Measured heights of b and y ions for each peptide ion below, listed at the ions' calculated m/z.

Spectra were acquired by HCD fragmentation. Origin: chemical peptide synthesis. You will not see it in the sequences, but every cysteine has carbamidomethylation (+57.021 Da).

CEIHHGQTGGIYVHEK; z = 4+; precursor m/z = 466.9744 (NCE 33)
147.113 (112) [y1]
207.111 (148) [y3^2]
256.645 (89) [y4^2]
276.155 (235) [y2]
290.081 (237) [b2]
338.177 (263) [y5^2]
339.145 (26) [b5^2]
340.815 (14) [b9^3]
367.656 (55) [b6^2]
394.719 (34) [y6^2]
403.165 (46) [b3]
413.214 (839) [y3]
423.229 (22) [y7^2]
431.685 (134) [b7^2]
451.740 (28) [y8^2]
482.209 (71) [b8^2]
510.719 (198) [b9^2]
512.283 (534) [y4]
525.939 (18) [y14^3]
539.230 (999) [b10^2]
540.224 (285) [b4]
573.595 (14) [b15^3]
595.772 (155) [b11^2]
663.333 (56) [y12^2]
675.346 (684) [y5]
677.304 (68) [b12^2]
731.863 (11) [y13^2]
734.304 (53) [b6]
862.362 (43) [b7]
902.473 (70) [y8]
1003.521 (26) [y9]
1077.453 (166) [b10]
1190.537 (45) [b11]

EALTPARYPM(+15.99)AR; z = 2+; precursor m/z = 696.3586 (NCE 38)
175.119 (719) [y1]
201.087 (999) [b2]
246.156 (210) [y2]
314.171 (354) [b3]
415.219 (132) [b4]
489.253 (74) [y8^2]
490.244 (101) [y4]
583.309 (38) [b6]
631.837 (113) [y11^2]
653.308 (55) [y5]
739.410 (131) [b7]
880.446 (43) [y7]
902.473 (63) [b8]

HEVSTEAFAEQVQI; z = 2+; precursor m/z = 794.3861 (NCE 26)
132.102 (23) [y1]
260.160 (999) [y2]
267.109 (96) [b2]
359.229 (279) [y3]
366.177 (102) [b3]
377.672 (64) [b7^2]
451.206 (355) [b8^2]
453.209 (53) [b4]
486.725 (848) [b9^2]
487.287 (119) [y4]
551.246 (866) [b10^2]
554.257 (54) [b5]
615.275 (331) [b11^2]
616.330 (81) [y5]
664.810 (631) [b12^2]
683.299 (244) [b6]
687.367 (94) [y6]
754.337 (639) [b7]
834.436 (61) [y7]
901.405 (838) [b8]
905.473 (27) [y8]
972.442 (824) [b9]
1101.485 (645) [b10]
1229.543 (860) [b11]
1328.612 (997) [b12]

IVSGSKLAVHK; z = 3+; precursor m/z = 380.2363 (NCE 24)
147.113 (72) [y1]
213.160 (116) [b2]
284.172 (40) [y2]
300.192 (4) [b3]
348.232 (7) [y6^2]
383.240 (14) [y3]
391.748 (20) [y7^2]
420.259 (44) [y8^2]
454.277 (36) [y4]
463.775 (999) [y9^2]
513.309 (403) [y10^2]
567.361 (43) [y5]
695.456 (8) [y6]
839.510 (9) [y8]
926.542 (5) [y9]

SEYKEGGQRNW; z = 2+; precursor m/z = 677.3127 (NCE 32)
217.082 (398) [b2]
380.145 (56) [b3]
475.241 (45) [y3]
487.744 (277) [y8^2]
518.246 (35) [b9^2]
569.275 (432) [y9^2]
575.268 (74) [b10^2]
637.283 (143) [b5]
660.321 (221) [y5]
717.343 (802) [y6]
846.385 (999) [y7]
974.480 (375) [y8]
1137.544 (169) [y9]

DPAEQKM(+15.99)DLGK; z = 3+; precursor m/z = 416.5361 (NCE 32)
147.113 (490) [y1]
204.134 (941) [y2]
213.087 (507) [b2]
284.124 (249) [b3]
290.144 (37) [y5^2]
317.218 (999) [y3]
354.191 (136) [y6^2]
408.681 (112) [b7^2]
413.167 (84) [b4]
418.221 (112) [y7^2]
432.245 (461) [y4]
482.742 (142) [y8^2]
518.261 (771) [y9^2]
541.225 (34) [b5]
566.787 (175) [y10^2]
579.281 (419) [y5]
707.376 (234) [y6]
816.356 (56) [b7]
835.434 (167) [y7]
964.477 (40) [y8]
1035.514 (24) [y9]